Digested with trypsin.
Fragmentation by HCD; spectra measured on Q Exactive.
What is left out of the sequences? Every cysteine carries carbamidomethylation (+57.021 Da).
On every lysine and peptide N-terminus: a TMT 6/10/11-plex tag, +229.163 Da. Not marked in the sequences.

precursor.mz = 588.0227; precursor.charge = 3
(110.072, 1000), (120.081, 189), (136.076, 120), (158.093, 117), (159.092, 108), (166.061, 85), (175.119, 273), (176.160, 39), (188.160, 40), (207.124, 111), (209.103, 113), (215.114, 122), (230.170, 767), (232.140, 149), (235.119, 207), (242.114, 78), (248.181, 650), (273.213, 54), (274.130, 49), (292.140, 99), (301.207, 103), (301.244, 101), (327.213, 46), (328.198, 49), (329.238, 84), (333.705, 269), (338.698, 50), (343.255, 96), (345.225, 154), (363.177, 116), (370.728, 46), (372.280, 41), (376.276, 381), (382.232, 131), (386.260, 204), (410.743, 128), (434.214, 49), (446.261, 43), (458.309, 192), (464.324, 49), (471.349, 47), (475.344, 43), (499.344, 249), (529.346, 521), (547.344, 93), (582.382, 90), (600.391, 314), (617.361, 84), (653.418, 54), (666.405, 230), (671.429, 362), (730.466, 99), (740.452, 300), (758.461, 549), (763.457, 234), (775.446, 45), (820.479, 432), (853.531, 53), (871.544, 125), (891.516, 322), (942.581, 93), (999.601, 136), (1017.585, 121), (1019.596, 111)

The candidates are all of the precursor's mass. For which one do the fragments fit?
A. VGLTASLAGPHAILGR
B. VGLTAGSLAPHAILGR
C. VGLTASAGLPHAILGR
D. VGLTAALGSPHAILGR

A

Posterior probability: 99%
Matched peaks:
110.072  imm(H)
158.093  y1-17
175.119  y1
207.124  internal-PH-28
209.103  internal-HA
215.114  y2-17
230.170  intact tag
232.140  y2
235.119  internal-PH
292.140  internal-GPH
301.244  a1
327.213  y3-18
328.198  y3-17
329.238  b1
333.705  y6^2+
345.225  y3
363.177  internal-AGPH
382.232  y7^2+
386.260  b2
410.743  y8^2+
446.261  y9^2+
458.309  y4
471.349  a3
499.344  b3
529.346  y5
582.382  b4-18
600.391  b4
617.361  b11^2+
653.418  b5-18
666.405  y6
671.429  b5
730.466  a6
740.452  b6-18
758.461  b6
763.457  y7
820.479  y8
853.531  b7-18
871.544  b7
891.516  y9
942.581  b8
999.601  b9